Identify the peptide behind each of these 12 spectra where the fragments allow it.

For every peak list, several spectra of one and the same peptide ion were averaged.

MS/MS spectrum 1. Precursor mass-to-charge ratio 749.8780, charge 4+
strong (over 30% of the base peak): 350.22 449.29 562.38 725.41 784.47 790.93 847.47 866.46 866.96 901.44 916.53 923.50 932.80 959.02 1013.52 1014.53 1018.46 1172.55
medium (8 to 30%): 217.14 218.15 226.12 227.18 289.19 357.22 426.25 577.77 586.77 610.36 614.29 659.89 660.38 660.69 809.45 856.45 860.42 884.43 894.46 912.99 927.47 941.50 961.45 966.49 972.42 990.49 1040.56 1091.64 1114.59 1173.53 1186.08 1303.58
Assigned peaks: y2 (218.15); y3 (289.19); y4 (426.25); y10 (1091.64); y12 2+ (659.89); y14 2+ (790.93); y15 2+ (847.47); y16 2+ (912.99); y17 2+ (941.50); y25 3+ (894.46); y26 3+ (932.80); b9 (961.45); b10 (1018.46); b12 (1172.55); b12 2+ (586.77); b13 (1303.58); b12-H2O 2+ (577.77); internal-QP (226.12); y12 2+ M+1 (660.38); b12 M+1 (1173.53)
First choice: TVDDRPYGGGPGMLMMVQPLRDAIHAAK
Match probability: 99%
Monoisotopic mass: 2995.4830 Da; Share of listed intensity explained: 42%; Source protein: tRNA (guanine-N(1)-)-methyltransferase (trmD, P0A873)

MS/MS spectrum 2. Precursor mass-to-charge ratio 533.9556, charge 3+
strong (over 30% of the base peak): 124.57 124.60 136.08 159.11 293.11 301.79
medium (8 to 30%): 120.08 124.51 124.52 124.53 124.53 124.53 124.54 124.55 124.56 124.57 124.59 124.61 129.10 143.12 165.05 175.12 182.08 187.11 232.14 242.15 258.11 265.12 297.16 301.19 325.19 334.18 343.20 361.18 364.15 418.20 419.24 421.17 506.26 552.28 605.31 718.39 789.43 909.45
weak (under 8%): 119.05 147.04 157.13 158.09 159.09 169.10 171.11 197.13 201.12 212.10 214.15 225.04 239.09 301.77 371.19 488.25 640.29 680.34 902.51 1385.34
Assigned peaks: y1 (175.12); y3 (419.24); y5 (605.31); y6 (718.39); y7 (789.43); y8 (902.51); b2 (187.11); y1-NH3 (158.09); b2-H2O (169.10); b6-H2O (552.28); b7-H2O (680.34); a2 (159.11)
First choice: SVNTPAQLALADMLR
Match probability: 99%
Monoisotopic mass: 1598.8450 Da; Share of listed intensity explained: 18%; Source protein: Methionine aminotransferase (ybdL, P77806)

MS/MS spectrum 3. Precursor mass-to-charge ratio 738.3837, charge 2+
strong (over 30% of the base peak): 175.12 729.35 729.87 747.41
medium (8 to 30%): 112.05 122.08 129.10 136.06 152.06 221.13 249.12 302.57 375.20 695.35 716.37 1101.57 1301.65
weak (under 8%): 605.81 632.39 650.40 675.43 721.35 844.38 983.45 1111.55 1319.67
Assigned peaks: y1 (175.12); y3 (375.20); y6 (729.35); y7 (844.38); b2 (249.12); b5 (632.39); b6 (747.41); b9 (1101.57); b11 (1301.65); y8-NH3 (983.45); y9-NH3 (1111.55); y10-NH3 2+ (605.81); a2 (221.13); precursor-NH3 2+ (729.87)
First choice: TFVKRDPQEAER
Match probability: 90%
Monoisotopic mass: 1474.7528 Da; Share of listed intensity explained: 74%; Source protein: Translation initiation factor IF-2 (infB, P0A705)

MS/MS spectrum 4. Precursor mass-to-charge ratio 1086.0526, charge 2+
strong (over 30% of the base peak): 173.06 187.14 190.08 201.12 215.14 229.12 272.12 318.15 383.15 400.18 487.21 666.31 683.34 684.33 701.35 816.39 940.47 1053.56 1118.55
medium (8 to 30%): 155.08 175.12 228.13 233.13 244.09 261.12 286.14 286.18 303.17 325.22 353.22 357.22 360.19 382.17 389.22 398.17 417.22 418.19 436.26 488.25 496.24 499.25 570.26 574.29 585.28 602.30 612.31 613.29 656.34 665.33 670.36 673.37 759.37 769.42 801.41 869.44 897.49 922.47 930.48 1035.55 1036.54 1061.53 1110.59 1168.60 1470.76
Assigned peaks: y2 (190.08); y3 (303.17); y4 (418.19); y6 (574.29); y8 (801.41); y10 (1061.53); y11 (1118.55); y15 (1470.76); b2 (215.14); b3 (286.18); b7 (701.35); b9 (869.44); b10 (940.47); b11 (1053.56); b12 (1110.59); y2-NH3 (173.06); y3-NH3 (286.14); y4-H2O (400.18); y5-H2O (499.25); b6-H2O (612.31); b6-NH3 (613.29); b7-H2O (683.34); b7-NH3 (684.33); b10-H2O (922.47); b11-H2O (1035.55); b11-NH3 (1036.54); a2 (187.14); internal-GP (155.08); internal-DL-CO (201.12); internal-VQ (228.13); internal-DL (229.12); internal-PY-CO (233.13); internal-EN (244.09); internal-PY (261.12); internal-GVD (272.12); internal-GPY (318.15); internal-PAAI (353.22); internal-PYV (360.19); internal-GPYV (417.22); internal-PYVQ (488.25)
First choice: TIATENAPAAIGPYVQGVDLGN
Match probability: 98%
Monoisotopic mass: 2170.0906 Da; Share of listed intensity explained: 70%; Source protein: 2-iminobutanoate/2-iminopropanoate deaminase (ridA, P0AF93)

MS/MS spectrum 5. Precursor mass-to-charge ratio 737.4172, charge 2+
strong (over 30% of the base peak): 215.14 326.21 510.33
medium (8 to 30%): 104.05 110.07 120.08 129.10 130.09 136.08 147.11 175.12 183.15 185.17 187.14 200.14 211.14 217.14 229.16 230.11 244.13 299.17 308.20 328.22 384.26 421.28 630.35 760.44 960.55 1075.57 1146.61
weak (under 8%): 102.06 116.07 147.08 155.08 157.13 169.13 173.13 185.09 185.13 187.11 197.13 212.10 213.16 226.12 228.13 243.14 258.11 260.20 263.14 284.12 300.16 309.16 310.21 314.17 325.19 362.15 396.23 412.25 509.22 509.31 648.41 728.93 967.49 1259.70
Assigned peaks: y1 (147.11); y7 (760.44); y9 (960.55); y10 (1075.57); y11 (1146.61); y12 (1259.70); y12 2+ (630.35); b2 (215.14); b3 (328.22); y1-H2O (129.10); y1-NH3 (130.09); b2-H2O (197.13); b3-H2O (310.21); a2 (187.14); internal-LAD (300.16); internal-ELA (314.17); imm(E) (102.06)
First choice: TLLADSLSELAGRK
Match probability: 90%
Monoisotopic mass: 1472.8199 Da; Share of listed intensity explained: 28%; Source protein: UvrABC system protein C (uvrC, P0A8G0)

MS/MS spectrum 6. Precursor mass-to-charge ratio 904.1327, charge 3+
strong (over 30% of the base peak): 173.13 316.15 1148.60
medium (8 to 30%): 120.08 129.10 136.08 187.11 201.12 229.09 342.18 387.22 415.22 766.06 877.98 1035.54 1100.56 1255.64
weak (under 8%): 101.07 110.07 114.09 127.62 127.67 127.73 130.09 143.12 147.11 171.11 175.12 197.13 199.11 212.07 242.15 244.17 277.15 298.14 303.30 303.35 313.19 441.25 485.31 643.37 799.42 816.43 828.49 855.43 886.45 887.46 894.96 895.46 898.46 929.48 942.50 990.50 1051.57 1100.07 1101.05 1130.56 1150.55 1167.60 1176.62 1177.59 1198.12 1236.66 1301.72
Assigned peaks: y1 (175.12); y8 (929.48); y16 2+ (877.98); y17 2+ (942.50); y18 2+ (1035.54); y19 2+ (1100.07); y20 2+ (1148.60); y21 2+ (1198.12); y22 2+ (1255.64); b2 (201.12); b3 (316.15); b4 (415.22); b3-H2O (298.14); a2 (173.13); a4 (387.22); precursor-NH3 3+ (898.46); internal-VP (197.13); y19 2+ M+1 (1100.56); y19 2+ M+2 (1101.05)
First choice: TVDVPEWEGATVVLREPSAEAWLR
Match probability: 90%
Monoisotopic mass: 2709.3762 Da; Share of listed intensity explained: 57%

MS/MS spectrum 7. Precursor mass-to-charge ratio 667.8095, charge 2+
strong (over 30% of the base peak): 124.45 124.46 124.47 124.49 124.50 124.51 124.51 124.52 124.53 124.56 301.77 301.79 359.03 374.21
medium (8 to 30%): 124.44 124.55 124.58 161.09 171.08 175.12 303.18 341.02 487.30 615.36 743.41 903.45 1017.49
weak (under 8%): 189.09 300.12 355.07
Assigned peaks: y1 (175.12); y2 (303.18); y3 (374.21); y4 (487.30); y5 (615.36); y6 (743.41); y7 (903.45); y8 (1017.49); b2 (189.09); b2-H2O (171.08); b3-H2O (300.12); a2 (161.09)
First choice: TSENC(cam)QQLAQR
Match probability: 99%
Monoisotopic mass: 1333.6045 Da; Share of listed intensity explained: 16%; Source protein: Uncharacterized oxidoreductase YciK (yciK, P31808)

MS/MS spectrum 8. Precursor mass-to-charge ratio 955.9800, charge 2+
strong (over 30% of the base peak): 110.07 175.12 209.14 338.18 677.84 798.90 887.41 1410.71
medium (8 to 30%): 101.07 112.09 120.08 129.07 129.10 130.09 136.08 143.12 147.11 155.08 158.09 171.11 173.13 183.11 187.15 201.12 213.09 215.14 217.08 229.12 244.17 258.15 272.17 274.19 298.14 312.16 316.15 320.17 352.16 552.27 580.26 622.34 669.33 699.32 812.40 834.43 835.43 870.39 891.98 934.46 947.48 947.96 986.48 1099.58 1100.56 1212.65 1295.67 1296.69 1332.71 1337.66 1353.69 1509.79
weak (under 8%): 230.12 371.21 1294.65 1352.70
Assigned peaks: y7 (887.41); y8 (986.48); y9 (1099.58); y10 (1212.65); b2 (201.12); b3 (338.18); b5 (552.27); b6 (699.32); b7 (812.40); y7-NH3 (870.39); y12-CH4SO (1410.71); y13-CH4SO (1509.79); b2-H2O (183.11); b3-H2O (320.17); a2 (173.13); precursor-NH3 2+ (947.48); internal-HVD (352.16); imm(H) (110.07); imm(R-NH3) (112.09); y9 M+1 (1100.56)
First choice: TVHVDM(ox)LIVPLRDEEE
Match probability: 90%
Monoisotopic mass: 1909.9455 Da; Share of listed intensity explained: 43%; Source protein: Universal stress protein A (uspA, P0AED0)

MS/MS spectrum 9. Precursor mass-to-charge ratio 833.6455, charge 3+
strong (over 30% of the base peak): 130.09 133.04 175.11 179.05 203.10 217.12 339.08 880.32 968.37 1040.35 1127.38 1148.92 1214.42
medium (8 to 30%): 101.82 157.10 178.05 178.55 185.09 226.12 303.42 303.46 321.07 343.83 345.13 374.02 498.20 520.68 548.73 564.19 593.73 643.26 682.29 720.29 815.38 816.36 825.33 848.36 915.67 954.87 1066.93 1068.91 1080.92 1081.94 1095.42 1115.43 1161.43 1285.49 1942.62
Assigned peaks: y1 (179.05); y2 (339.08); y4 (564.19); y5 (720.29); y6 (880.32); y7 (1040.35); y7 2+ (520.68); y8 (1127.38); y9 (1214.42); y16 2+ (1068.91); y17 2+ (1148.92); b2 (203.10); b5 (682.29); b9 2+ (593.73); b10 (1285.49); b10 2+ (643.26); b15 2+ (968.37); b17 2+ (1080.92); y2-H2O (321.07); b2-H2O (185.09); b3-H2O (345.13); b7-H2O (848.36); a2 (175.11); internal-PQ (226.12); imm(C(cam)) (133.04)
First choice: TTC(cam)YRPSC(cam)C(cam)VSSC(cam)C(cam)RPQC(cam)C(cam)
Match probability: 99%
Monoisotopic mass: 2497.9146 Da; Share of listed intensity explained: 67%

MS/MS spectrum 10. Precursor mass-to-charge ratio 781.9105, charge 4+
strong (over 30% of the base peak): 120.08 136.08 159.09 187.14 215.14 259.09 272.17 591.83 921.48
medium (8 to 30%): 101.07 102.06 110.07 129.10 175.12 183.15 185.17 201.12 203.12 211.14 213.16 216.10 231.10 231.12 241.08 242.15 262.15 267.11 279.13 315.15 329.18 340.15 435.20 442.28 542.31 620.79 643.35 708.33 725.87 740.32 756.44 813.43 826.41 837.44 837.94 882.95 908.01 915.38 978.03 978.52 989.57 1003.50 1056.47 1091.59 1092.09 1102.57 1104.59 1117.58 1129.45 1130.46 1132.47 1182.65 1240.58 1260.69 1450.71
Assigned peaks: y1 (175.12); y11 (1260.69); y14 2+ (837.44); y16 2+ (921.48); y17 2+ (978.03); y19 2+ (1091.59); b2 (215.14); a2 (187.14); internal-PAHE (435.20); imm(E) (102.06); imm(H) (110.07); imm(F) (120.08); y14 2+ M+1 (837.94); y17 2+ M+1 (978.52); y19 2+ M+1 (1092.09)
First choice: TLEEVEEINLLPAHEFPTDKAAIELFR
Match probability: 90%
Monoisotopic mass: 3123.6128 Da; Share of listed intensity explained: 33%

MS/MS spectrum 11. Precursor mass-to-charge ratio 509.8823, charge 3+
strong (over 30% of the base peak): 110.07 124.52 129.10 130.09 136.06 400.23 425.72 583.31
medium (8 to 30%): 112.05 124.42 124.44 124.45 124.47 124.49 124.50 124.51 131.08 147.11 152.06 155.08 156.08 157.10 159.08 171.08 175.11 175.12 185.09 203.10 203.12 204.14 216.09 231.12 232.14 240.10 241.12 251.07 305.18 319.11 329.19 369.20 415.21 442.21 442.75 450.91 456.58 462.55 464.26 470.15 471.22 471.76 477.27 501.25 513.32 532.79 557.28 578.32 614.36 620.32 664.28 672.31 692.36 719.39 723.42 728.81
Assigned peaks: y1 (147.11); y2 (204.14); y3 (305.18); y5 (477.27); y6 (578.32); y7 (692.36); y8 2+ (415.21); y9 2+ (471.76); y1-H2O (129.10); y1-NH3 (130.09); y13-NH3 2+ (672.31); b2-H3PO4 (171.08); imm(H) (110.07)
First choice: S(ph)TSDDIHNTTATGK
Match probability: 45%
Also possible: ST(ph)SDDIHNTTATGK 40%; STS(ph)DDIHNTTATGK 10%
Source protein: Catalase-peroxidase (katG, P13029)

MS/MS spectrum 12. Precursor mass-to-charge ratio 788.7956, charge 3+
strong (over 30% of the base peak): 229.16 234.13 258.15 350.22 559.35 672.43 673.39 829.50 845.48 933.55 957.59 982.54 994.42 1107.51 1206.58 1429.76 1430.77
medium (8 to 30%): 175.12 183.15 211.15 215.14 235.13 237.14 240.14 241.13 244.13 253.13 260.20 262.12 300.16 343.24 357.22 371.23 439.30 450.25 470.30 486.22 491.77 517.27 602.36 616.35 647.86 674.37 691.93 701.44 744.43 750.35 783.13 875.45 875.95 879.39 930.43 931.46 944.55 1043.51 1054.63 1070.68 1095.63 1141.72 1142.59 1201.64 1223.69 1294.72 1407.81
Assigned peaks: y1 (175.12); y6 (701.44); y7 (829.50); y8 (957.59); y9 (1070.68); y10 (1141.72); y12 2+ (691.93); b9 (982.54); b9 2+ (491.77); b10 (1095.63); b11 (1223.69); b12 (1294.72); b12 2+ (647.86); b13 (1407.81); b2-NH3 (241.13); precursor-NH3 3+ (783.13)
First choice: TRPIQASLDLQALKQNLSIVR
Match probability: 90%
Monoisotopic mass: 2363.3649 Da; Share of listed intensity explained: 22%; Source protein: Alanine racemase, catabolic (dadX, P29012)

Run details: Species of origin: Escherichia coli. Tandem mass spectra were obtained by HCD.